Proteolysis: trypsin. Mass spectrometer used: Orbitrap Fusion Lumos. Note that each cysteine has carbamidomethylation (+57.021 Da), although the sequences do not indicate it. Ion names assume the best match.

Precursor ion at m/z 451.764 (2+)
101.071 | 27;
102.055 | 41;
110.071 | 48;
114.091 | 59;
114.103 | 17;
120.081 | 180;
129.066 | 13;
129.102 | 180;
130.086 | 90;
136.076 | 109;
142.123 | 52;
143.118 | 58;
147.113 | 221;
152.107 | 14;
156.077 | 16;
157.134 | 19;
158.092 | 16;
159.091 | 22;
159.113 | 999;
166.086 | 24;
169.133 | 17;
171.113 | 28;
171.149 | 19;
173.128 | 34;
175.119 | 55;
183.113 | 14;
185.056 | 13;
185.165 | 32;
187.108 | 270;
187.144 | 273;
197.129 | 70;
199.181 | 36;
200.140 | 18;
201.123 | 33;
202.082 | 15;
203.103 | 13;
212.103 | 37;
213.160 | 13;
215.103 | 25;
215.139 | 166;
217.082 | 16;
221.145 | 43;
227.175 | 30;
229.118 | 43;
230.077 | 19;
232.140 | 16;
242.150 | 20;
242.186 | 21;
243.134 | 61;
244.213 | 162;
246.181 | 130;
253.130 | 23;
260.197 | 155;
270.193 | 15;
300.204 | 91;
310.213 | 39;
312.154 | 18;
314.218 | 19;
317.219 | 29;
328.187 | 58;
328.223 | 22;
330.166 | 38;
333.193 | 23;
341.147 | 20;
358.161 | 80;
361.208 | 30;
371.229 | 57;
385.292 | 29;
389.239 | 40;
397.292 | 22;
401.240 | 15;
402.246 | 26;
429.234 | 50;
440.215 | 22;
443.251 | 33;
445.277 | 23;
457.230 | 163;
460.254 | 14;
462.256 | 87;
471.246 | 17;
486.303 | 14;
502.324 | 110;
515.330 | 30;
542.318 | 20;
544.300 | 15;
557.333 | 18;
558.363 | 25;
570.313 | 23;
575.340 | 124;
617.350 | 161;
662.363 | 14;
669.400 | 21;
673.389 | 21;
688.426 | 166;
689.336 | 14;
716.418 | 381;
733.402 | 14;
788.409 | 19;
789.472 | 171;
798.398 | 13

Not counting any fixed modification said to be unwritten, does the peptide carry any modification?
None.

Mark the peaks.
ion	m/z
Imm-E	102.055
y1-H2O+	129.102
y1-NH3+	130.086
y1+	147.113
a2+	159.113
b2+	187.108
y2-H2O+	242.186
y2+	260.197
internal-VDI	328.187
internal-DIE	358.161
y3-H2O+	371.229
y3+	389.239
prec-NH3++	443.251
internal-VDIE	457.230
internal-DIEI	471.246
y4+	502.324
y5+	617.350
y6+	716.418

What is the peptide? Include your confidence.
{"SVVDIEIK": "99%"}
Probably co-isolated: ITILTDVK, 2+, precursor 451.78. Ions: b2+ 215.139, y2+ 246.181, b3+ 328.223, y3+ 361.208, y4+ 462.256, y5+ 575.340, y6+ 688.426, y7+ 789.472